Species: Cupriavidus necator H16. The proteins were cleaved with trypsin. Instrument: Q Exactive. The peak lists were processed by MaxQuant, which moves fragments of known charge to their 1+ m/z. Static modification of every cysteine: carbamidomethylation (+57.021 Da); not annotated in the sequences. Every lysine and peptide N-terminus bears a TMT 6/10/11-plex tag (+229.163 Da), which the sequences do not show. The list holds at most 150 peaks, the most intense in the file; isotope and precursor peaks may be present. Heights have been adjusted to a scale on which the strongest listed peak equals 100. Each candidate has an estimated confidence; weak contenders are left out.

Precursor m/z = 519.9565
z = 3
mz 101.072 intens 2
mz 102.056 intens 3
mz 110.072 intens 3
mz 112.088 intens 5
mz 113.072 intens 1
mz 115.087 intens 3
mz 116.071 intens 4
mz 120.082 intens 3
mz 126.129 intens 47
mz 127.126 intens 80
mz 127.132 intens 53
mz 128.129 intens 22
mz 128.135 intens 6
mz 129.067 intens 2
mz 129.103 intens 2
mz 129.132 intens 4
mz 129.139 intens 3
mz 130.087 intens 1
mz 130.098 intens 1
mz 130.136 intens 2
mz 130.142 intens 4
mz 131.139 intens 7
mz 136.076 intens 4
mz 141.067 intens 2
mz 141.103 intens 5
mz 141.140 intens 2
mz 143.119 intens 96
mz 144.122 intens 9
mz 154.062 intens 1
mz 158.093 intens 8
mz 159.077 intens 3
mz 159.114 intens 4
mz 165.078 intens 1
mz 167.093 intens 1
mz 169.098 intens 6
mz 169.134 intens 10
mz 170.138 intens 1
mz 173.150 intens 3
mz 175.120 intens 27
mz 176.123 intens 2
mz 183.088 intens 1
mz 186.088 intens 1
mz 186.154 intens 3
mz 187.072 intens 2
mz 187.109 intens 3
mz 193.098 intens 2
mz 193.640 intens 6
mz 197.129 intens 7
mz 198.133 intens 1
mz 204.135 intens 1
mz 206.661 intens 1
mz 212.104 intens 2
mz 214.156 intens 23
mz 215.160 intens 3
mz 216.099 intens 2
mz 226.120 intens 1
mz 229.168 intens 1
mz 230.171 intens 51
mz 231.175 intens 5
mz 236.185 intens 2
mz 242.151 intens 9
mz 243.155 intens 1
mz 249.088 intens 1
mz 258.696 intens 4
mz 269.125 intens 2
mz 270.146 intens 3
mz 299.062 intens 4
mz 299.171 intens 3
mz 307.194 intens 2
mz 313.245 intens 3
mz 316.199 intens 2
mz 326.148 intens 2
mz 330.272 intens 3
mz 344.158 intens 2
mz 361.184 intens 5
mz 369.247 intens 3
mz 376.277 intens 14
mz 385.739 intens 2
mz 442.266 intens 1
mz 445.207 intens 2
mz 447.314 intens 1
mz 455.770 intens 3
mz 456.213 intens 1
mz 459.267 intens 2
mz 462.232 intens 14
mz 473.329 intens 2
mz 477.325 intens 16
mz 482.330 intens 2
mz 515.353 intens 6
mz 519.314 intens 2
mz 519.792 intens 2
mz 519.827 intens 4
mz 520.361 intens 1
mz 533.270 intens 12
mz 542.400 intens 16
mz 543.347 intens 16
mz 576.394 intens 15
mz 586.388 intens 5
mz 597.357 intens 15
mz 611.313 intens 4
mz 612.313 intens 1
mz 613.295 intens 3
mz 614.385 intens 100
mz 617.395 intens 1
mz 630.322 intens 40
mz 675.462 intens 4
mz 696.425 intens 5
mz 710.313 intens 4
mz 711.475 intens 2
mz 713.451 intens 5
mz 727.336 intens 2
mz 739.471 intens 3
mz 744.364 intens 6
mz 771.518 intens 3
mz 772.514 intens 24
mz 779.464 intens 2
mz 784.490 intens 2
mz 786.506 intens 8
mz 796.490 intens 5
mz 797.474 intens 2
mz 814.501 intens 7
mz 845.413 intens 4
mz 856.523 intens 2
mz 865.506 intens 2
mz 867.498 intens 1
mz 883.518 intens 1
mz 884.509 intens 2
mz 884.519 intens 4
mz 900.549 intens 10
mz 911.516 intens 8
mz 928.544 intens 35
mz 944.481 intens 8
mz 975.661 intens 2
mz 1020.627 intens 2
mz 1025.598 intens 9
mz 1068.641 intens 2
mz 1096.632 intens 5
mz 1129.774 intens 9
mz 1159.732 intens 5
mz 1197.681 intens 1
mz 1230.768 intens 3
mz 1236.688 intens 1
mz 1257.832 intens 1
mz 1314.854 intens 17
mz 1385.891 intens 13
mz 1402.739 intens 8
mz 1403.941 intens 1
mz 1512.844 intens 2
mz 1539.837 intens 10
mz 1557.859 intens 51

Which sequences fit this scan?
1. RIDVTNPATGER [firm, 99%]

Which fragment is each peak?
614.385 b3; 127.126 tag reporter; 127.132 tag reporter; 1557.859 precursor; 230.171 cleaved tag; 126.129 tag reporter; 630.322 y6; 928.544 b6; 175.120 y1; 128.129 tag reporter; 597.357 b3-NH3; 462.232 y4; 533.270 y5; 900.549 a6; 1025.598 b7; 911.516 b6-NH3; 944.481 y9; 158.093 y1-NH3; 786.506 a5; 814.501 b5; 131.139 tag reporter; 193.640 b1^2; 128.135 tag reporter; 744.364 y7; 231.175 cleaved tag+i; 796.490 b5-H2O; 1096.632 b8; 112.088 imm. R-NH3; 713.451 b4; 696.425 b4-NH3; 361.184 y3; 586.388 a3; 845.413 y8; 129.132 tag reporter; 130.142 tag reporter; 613.295 y6-NH3; 102.056 imm. E; 129.139 tag reporter; 455.770 b6-H2O^2; 270.146 int. PAT; 130.136 tag reporter; 445.207 y4-NH3; 1068.641 a8; 482.330 b2-NH3; 797.474 b5-NH3; 344.158 y3-NH3; 176.123 y1+i; 727.336 y7-NH3; 1197.681 b9; 1236.688 b10-H2O; 456.213 int. PATGE

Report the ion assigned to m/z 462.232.
The annotation at m/z 462.232 is y4, which stands for the last 4 residues (TGER), charge 1+.

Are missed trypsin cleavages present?
missed=1; after R1.